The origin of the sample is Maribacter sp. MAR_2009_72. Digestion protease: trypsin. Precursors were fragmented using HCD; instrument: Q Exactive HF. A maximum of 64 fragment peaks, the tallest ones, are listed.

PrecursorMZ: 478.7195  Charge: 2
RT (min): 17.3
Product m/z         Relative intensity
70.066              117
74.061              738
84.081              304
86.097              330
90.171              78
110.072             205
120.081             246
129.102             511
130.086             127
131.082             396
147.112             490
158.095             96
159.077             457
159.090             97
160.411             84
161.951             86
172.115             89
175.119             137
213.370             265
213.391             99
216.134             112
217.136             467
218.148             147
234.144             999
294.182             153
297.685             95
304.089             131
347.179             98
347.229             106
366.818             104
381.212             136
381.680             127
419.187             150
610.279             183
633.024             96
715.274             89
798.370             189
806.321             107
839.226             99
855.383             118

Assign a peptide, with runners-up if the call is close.
  TGSTNDYAK 99%

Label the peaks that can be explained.
| m/z | ion |
|---|---|
| 74.061 | a1 |
| 84.081 | imm. K-NH3 |
| 129.102 | y1-H2O |
| 130.086 | y1-NH3 |
| 131.082 | a2 |
| 147.112 | y1 |
| 159.077 | b2 |
| 218.148 | y2 |
| 381.212 | y3 |
| 419.187 | y8-H2O++ |
| 610.279 | y5 |
| 798.370 | y7 |
| 855.383 | y8 |

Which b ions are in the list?
b2.

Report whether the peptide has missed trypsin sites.
Missed cleavages: none.